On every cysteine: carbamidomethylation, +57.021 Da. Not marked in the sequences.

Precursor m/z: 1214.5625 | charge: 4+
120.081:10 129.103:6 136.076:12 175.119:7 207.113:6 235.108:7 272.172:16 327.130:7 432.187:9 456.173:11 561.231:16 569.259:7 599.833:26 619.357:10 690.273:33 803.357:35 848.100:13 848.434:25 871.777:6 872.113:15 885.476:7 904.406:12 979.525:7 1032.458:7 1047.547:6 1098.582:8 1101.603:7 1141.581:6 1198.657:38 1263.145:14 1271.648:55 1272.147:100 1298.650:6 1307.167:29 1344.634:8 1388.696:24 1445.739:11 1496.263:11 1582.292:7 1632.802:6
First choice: no reliable match
Observed mass: 4854.221 Da

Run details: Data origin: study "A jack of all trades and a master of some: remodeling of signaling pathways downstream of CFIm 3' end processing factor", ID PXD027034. The sample material stems from Homo sapiens. Sample details: material: cultured cells (cell line). Measured on Q Exactive HF.